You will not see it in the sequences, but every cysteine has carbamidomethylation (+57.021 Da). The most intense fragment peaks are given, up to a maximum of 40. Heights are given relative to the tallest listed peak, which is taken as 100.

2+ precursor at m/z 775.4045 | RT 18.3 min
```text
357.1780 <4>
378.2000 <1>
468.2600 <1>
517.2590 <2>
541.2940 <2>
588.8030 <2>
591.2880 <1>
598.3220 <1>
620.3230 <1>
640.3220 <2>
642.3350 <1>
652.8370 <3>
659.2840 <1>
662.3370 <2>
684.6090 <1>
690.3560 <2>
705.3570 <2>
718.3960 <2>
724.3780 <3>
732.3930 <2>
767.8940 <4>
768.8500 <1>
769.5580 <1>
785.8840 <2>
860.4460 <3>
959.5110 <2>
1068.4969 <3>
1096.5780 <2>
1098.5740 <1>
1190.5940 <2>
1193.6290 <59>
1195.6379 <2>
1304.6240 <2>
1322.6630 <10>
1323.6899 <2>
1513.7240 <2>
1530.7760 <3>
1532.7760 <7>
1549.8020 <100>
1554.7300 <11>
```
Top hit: NLEPHVQEIEVSR
Match probability: 0.99
Calculated monoisotopic mass: 1548.7896 Da; Cleavages seen: 6 of 12; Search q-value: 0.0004; From protein: Plasminogen (PLG, P00747); Residues: 644-656; Neutral mass: 1548.794 Da; Order not shown by the fragments: N1-L2, E8-R13
Annotation:
| m/z | ion |
|---|---|
| 732.3930 | y(6)+ |
| 860.4460 | y(7)+ |
| 959.5110 | y(8)+ |
| 1096.5780 | y(9)+ |
| 1193.6290 | y(10)+ |
| 1322.6630 | y(11)+ |
| 357.1780 | b(3)+ |
| 591.2880 | b(5)+ |
| 690.3560 | b(6)+ |
| 588.8030 | y(10)-NH3++ |
| 652.8370 | y(11)-H2O++ |
| 1549.8020 | prec+ |

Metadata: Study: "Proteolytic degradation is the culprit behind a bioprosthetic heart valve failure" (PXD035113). The origin of the sample is Homo sapiens. Protease used: trypsin. Instrument for these spectra: maXis.